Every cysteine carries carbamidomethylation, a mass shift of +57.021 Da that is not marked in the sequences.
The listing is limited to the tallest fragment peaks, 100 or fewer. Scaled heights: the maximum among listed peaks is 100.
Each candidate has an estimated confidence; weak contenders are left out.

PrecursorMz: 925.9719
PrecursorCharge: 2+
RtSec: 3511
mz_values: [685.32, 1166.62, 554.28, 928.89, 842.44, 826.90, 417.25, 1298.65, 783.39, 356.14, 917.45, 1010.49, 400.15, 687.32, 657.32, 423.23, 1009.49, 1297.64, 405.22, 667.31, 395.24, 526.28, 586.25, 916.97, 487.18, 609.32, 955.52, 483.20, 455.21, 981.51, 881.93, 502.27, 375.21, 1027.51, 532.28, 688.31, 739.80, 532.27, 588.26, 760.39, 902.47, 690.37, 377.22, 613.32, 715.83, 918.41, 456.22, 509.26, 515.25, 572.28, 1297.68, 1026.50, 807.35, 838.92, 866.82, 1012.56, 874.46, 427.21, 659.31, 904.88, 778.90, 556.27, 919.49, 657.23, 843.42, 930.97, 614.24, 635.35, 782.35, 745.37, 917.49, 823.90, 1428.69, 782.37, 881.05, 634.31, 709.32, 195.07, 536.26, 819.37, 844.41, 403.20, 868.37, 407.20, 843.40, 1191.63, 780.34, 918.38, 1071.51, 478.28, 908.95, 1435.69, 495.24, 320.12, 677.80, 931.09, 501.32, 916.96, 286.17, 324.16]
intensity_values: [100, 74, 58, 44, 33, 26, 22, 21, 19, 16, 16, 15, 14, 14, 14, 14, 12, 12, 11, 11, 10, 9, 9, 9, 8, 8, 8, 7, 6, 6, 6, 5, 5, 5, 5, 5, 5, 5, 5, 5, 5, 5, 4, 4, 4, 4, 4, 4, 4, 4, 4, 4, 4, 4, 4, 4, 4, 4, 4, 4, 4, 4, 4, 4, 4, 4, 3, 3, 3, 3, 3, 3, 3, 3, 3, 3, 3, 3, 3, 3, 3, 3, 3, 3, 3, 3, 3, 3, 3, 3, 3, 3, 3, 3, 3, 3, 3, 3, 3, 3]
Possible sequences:
#1 VVSHMMPNLPNVDLER (99%)
Modified residues: none
Formula: C79H131N23O24S2
Calculated mass: 1849.9179 Da
Mass error: +6.1 ppm
Intensity explained: 62%
Order not shown by the fragments: N11-V12, L14-E15
Peak annotations: {"685.32": "b6", "1166.62": "y10", "554.28": "b5", "842.44": "y7", "826.90": "y14 2+", "417.25": "y3", "783.39": "y13 2+", "356.14": "SHM internal", "917.45": "precursor-NH3 2+", "1010.49": "b9 13C", "400.15": "HMM internal", "657.32": "a6", "423.23": "b4", "1009.49": "b9", "1297.64": "y11", "405.22": "b4-H2O", "667.31": "b6-H2O", "395.24": "a4", "526.28": "y9-H2O 2+", "487.18": "SHMM internal", "955.52": "y8", "455.21": "VSHM internal", "532.27": "y4", "613.32": "y5-H2O", "515.25": "y4-NH3", "838.92": "b15 2+", "635.35": "PNLPNV internal", "745.37": "y6", "1428.69": "y12", "782.37": "b7", "536.26": "b5-H2O", "916.96": "precursor-H2O 2+", "324.16": "VSH internal"}

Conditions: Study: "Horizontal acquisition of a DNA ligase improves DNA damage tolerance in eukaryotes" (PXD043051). Organism of origin: Adineta vaga. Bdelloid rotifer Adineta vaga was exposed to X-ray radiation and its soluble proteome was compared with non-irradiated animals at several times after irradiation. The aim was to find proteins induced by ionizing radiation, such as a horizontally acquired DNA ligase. Sample conditions: material: whole animal soluble protein extract. Digested with trypsin. For these measurements the instrument was timsTOF Pro.